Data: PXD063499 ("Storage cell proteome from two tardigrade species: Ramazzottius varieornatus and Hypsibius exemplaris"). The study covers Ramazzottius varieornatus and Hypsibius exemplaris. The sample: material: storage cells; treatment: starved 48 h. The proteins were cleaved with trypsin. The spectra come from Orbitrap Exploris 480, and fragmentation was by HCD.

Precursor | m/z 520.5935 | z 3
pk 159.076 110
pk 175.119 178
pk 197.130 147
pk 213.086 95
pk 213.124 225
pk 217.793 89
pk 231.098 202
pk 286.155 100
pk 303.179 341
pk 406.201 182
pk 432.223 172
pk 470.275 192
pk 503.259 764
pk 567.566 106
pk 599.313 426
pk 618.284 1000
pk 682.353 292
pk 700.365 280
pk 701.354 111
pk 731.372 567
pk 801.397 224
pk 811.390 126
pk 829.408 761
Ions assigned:
618.284: y5
503.259: y4
829.408: b7
731.372: y6
599.313: b5
303.179: y2
682.353: b6-18
700.365: b6
231.098: ET internal
470.275: b4
406.201: b7-18^2
175.119: y1
432.223: y3
811.390: b7-18
286.155: y2-17
213.086: ET-18 internal
Match: ARELETELDAEQR (secure)
Mods: none; Molecular formula: C63H106N20O26; Bonds covered: 9 of 12; Neutral mass: 1558.759 Da